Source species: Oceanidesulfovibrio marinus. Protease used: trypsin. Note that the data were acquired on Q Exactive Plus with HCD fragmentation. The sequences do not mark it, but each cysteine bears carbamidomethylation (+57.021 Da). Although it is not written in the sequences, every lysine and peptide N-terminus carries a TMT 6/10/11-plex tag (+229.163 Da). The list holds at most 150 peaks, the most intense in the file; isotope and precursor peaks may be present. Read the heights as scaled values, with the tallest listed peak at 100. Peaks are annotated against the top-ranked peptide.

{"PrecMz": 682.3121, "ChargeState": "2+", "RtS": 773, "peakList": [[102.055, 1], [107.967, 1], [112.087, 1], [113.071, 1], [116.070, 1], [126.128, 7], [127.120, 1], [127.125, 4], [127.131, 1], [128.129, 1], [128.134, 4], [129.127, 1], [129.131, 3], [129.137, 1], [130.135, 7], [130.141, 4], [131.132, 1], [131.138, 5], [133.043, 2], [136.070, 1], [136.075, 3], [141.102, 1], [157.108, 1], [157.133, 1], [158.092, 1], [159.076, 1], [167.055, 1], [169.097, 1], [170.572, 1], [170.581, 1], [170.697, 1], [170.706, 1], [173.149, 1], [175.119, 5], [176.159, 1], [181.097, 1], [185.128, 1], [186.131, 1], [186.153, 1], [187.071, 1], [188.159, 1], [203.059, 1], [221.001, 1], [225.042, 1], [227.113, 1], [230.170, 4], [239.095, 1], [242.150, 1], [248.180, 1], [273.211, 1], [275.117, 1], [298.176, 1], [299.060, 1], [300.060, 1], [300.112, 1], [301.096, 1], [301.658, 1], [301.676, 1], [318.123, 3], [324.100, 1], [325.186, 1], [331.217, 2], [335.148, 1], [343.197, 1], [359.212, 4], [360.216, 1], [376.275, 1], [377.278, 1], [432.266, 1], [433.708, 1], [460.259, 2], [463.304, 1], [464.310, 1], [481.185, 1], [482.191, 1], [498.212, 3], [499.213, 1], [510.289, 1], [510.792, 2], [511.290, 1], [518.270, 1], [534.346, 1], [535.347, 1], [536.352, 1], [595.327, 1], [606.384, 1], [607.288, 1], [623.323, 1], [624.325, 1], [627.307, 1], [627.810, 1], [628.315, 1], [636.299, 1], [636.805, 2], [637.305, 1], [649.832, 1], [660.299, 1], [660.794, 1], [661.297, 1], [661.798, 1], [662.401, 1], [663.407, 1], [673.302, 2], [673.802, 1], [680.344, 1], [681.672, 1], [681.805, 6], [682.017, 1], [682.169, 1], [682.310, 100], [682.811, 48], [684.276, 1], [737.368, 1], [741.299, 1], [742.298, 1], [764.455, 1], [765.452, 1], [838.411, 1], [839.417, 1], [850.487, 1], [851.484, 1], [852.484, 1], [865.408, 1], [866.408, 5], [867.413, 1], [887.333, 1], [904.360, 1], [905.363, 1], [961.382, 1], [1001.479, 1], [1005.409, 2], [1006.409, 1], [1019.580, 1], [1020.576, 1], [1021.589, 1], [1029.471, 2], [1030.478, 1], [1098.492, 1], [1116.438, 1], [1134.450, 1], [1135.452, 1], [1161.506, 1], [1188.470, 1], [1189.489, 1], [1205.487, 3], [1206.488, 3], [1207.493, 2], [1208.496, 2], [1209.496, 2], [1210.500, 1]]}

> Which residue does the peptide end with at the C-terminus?
The residue is arginine (R).

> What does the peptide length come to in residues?
Length: 9 residues.

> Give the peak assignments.
y1 +R: 175.119
y2 +C: 335.148
y3 +Y: 498.212
y5 +GE: 684.276
y6 +G: 741.299
y7 +Y: 904.360
y8 +T: 1005.409
b1 +E: 359.212
b2 +T: 460.259
b3 +Y: 623.323
b4 +G: 680.344
b5 +G: 737.368
b6 +E: 866.408
b7 +Y: 1029.471
y1-H2O: 157.108
y1-NH3: 158.092
y2-NH3: 318.123
y3-NH3: 481.185
y7-NH3: 887.333
a1: 331.217
a2: 432.266
a3: 595.327
a6: 838.411
a7: 1001.479
precursor-H2O^2: 673.302
precursor^2: 682.310
internal-GE-CO: 159.076
internal-GE: 187.071
internal-YC: 324.100
imm(E): 102.055
imm(R-NH3): 112.087
imm(C(cam)): 133.043
imm(Y): 136.075
cleaved tag: 230.170
reporter ion: 126.128
reporter ion: 127.120
reporter ion: 127.125
reporter ion: 127.131
reporter ion: 128.129
reporter ion: 128.134
reporter ion: 129.127
reporter ion: 129.131
reporter ion: 129.137
reporter ion: 130.135
reporter ion: 130.141
reporter ion: 131.132
reporter ion: 131.138
b1 13C: 360.216
y3-NH3 13C: 482.191
y3 13C: 499.213
b3 13C: 624.325
precursor-H2O^2 13C: 673.802
precursor^2 13C: 682.811
y6 13C: 742.298
a6 13C: 839.417
b6 13C: 867.413
y7 13C: 905.363
y8 13C: 1006.409
b7 13C: 1030.478

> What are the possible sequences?
1. ETYGGEYCR (prob. 99%)

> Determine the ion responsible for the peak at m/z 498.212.
The annotation at m/z 498.212 is y3, which stands for the last 3 residues (YCR), charge 1+.

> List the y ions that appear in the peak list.
y1, y2, y3, y5, y6, y7 and y8.

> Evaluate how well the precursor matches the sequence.
The theoretical value, m/z 682.3111, yields a relative error of +1.4 ppm.

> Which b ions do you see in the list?
b1, b2, b3, b4, b5, b6 and b7.